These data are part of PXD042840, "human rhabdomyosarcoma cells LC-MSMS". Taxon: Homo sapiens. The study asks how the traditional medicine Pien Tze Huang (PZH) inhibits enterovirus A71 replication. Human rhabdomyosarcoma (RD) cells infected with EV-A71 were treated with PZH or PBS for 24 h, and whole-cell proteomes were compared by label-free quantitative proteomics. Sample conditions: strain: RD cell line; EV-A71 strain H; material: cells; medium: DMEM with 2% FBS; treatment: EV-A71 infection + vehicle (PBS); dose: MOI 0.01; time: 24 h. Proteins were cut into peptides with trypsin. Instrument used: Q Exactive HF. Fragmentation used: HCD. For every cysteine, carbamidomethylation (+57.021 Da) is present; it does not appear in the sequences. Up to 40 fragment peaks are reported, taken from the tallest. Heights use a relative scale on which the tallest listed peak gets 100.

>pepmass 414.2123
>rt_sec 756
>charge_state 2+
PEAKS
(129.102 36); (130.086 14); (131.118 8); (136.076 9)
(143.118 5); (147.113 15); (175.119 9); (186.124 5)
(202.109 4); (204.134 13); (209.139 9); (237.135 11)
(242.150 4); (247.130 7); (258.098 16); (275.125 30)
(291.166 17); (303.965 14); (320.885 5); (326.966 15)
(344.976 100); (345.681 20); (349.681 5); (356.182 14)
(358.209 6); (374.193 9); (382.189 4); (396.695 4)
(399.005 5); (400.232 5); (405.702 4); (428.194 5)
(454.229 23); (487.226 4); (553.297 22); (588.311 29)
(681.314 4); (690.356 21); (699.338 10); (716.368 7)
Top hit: HHVYSGK
Chance of being right: 0.99
PTMs: none; Molecular formula: C37H54N12O10; Mass error: +1.8 ppm; Matched intensity: 52%; Bond coverage: 6 of 6; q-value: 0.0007; From protein: Nucleolar RNA helicase 2 (DDX21, Q9NR30); Location: 218-224; Protein's organism: Homo sapiens; Specificity: one end was not made by the enzyme; Residues whose order the peaks leave open: none
Annotation: y1-H2O 129.10 | b2 275.13 | y4 454.23 | y5 553.30 | y6 690.36 | y6²⁺ 345.68 | y3 291.17 | y1 147.11 | b3-H2O 356.18 | y1-NH3 130.09 | y2 204.13 | internal-HV 237.14 | internal-HV-CO 209.14 | b3 374.19 | imm. Y 136.08 | a2 247.13 | y2-H2O 186.12 | b6 681.31 | precursor-NH3²⁺ 405.70 | internal-HVYS 487.23